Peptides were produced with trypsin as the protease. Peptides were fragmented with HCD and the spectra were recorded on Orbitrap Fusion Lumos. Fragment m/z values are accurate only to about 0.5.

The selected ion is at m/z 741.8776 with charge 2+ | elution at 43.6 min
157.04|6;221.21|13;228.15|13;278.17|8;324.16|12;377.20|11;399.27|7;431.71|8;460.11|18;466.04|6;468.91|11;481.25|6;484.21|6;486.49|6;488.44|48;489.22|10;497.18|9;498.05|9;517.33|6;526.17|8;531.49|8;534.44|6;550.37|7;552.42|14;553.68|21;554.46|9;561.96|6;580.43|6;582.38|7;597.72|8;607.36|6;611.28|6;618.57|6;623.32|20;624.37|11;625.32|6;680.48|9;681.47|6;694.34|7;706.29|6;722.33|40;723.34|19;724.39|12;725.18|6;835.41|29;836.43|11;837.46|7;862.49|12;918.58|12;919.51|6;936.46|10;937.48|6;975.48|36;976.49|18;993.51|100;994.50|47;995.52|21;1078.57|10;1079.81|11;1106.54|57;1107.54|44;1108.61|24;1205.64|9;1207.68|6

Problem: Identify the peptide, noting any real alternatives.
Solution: DAHPMAVLTGLVGAM (confident)

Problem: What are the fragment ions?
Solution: 221.21 y2+; 278.17 y3+; 324.16 b3+; 377.20 y4+; 468.91 b9++; 488.44 b10-H2O++; 552.42 b5+; 623.32 b6+; 694.34 a7+; 722.33 b7+; 723.34 b7+ isotope; 835.41 b8+; 836.43 b8+ isotope; 936.46 b9+; 937.48 b9+ isotope; 975.48 b10-H2O+; 976.49 b10-H2O+ isotope; 993.51 b10+; 994.50 b10+ isotope; 1078.57 a11+; 1106.54 b11+; 1107.54 b11+ isotope; 1205.64 b12+

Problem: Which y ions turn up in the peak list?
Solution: y2, y3 and y4.

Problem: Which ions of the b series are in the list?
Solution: b3, b5, b6, b7, b8, b9, b10, b11 and b12.

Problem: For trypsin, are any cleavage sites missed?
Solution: Missed sites: 0.